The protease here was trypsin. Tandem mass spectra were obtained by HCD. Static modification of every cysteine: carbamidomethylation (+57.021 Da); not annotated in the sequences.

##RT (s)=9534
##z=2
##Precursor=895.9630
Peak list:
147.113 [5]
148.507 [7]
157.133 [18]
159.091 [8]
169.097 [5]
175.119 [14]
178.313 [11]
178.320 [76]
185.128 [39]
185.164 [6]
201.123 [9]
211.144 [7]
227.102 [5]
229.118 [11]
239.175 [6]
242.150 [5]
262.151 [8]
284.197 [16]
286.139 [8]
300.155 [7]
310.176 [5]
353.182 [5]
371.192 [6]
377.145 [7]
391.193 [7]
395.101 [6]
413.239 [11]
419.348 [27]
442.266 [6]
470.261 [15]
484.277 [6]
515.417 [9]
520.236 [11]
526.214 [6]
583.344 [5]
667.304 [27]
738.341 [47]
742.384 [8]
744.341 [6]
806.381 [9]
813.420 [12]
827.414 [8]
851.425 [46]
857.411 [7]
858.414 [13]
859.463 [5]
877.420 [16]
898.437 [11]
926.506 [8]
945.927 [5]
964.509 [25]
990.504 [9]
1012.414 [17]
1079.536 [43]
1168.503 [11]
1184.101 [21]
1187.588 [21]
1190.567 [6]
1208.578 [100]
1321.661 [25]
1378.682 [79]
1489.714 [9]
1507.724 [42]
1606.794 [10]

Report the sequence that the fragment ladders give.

The uncharged mass of the precursor at m/z 895.9630 (2+) is 1789.911 Da.

Start at 19.018 (water plus a proton) and follow the y series from the C-terminus:
y1 175.119: +156.101 = R
y2 262.151: +87.032 = S
y3 391.193: +129.042 = E
y4 520.236: +129.043 = E
y5 667.304: +147.068 = F
y6 738.341: +71.037 = A
y7 851.425: +113.084 = L/I
y8 964.509: +113.084 = L/I
y9 1079.536: +115.027 = D
y10 1208.578: +129.042 = E
y11 1321.661: +113.083 = L/I
y12 1378.682: +57.021 = G
y13 1507.724: +129.042 = E
y14 1606.794: +99.070 = V
MH+ minus the last y ion: 184.12 = perhaps A + L/I (order unknown)

b ions, from the N-terminus, starting at a proton (1.007):
b2 185.128: +184.121 = perhaps A + L/I (order unknown)
b3 284.197: +99.069 = V
b4 413.239: +129.042 = E
b5 470.261: +57.022 = G
b6 583.344: +113.083 = L/I
b8 827.414: +244.070 = perhaps D + E, or M(+15.99) + P (order unknown)

Partial sequence: <gap 184.121>VEGLEDLLAFEESR. L is written for L/I.

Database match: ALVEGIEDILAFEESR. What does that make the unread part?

184.121 Da is AL, whose residues add up to 184.121.
Its calculated mass is 1789.910 Da, and the precursor gives 1789.911.

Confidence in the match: confident, 99%
Marked peaks:
y1: 175.119
y2: 262.151
y3: 391.193
y4: 520.236
y5: 667.304
y6: 738.341
y7: 851.425
y8: 964.509
y9: 1079.536
y10: 1208.578
y11: 1321.661
y12: 1378.682
y13: 1507.724
y14: 1606.794
b2: 185.128
b3: 284.197
b4: 413.239
b5: 470.261
b6: 583.344
b8: 827.414
y10-H2O: 1190.567
y13-H2O: 1489.714
a2: 157.133
a5: 442.266
VE-CO internal: 201.123
VE internal: 229.118
VEG internal: 286.139
EGI internal: 300.155